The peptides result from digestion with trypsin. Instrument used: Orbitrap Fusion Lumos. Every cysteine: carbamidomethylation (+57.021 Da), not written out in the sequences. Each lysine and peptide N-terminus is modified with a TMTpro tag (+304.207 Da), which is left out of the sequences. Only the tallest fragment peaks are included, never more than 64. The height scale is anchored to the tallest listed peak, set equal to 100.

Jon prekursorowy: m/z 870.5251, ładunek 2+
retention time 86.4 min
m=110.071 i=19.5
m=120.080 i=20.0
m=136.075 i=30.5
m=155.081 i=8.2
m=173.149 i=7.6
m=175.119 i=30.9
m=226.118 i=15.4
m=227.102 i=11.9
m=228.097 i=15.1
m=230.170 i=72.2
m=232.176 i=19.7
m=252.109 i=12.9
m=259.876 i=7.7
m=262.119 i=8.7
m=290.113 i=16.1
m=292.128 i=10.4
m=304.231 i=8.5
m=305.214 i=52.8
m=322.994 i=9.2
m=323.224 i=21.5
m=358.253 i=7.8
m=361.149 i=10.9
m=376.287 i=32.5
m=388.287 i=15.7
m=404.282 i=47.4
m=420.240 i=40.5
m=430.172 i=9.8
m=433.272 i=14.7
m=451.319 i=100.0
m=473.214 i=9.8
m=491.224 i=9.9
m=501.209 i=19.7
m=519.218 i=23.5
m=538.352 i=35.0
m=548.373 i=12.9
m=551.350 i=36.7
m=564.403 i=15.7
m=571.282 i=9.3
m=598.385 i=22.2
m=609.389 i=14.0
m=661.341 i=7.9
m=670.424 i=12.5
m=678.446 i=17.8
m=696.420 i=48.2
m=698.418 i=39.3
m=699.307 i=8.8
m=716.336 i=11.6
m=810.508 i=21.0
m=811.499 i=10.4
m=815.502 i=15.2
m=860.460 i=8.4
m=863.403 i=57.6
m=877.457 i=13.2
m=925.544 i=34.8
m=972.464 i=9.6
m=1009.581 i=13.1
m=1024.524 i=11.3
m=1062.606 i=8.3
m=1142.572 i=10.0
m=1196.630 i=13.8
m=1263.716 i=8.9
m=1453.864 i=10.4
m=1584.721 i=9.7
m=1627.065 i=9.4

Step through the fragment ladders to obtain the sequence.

The neutral mass is 1739.036 Da for the 2+ precursor at m/z 870.5251.

In the y series, reading runs from the C-terminus and begins at water plus a proton (19.018):
y1 451.319: +432.301 = K(+304.21)
y2 564.403: +113.084 = L/I
y3 678.446: +114.043 = N
y4 815.502: +137.056 = H
Interval from the last y ion to the full peptide (MH+): 924.54 = an unread stretch

b series, read from the N-terminus, starting from a proton (1.007):
b1 404.282: +403.275 = V with the terminal +304.21
b2 551.350: +147.068 = F
b3 698.418: +147.068 = F
b4 811.499: +113.081 = L/I
b5 925.544: +114.045 = N
b6 1062.606: +137.062 = H
Between the last b ion and the whole peptide (MH+ - H2O): 659.43 = an unread stretch

With a calculated mass of 1739.038 Da, VFFINHNIK is the matched peptide. Caveat: nothing in these steps tells L from I.

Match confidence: confident
Assignments:
- 451.32: y1
- 564.40: y2
- 678.45: y3
- 815.50: y4
- 404.28: b1
- 551.35: b2
- 698.42: b3
- 811.50: b4
- 925.54: b5
- 1062.61: b6
- 376.29: a1
- 670.42: a3
- 110.07: imm(H)
- 120.08: imm(F)
- 305.21: cleaved tag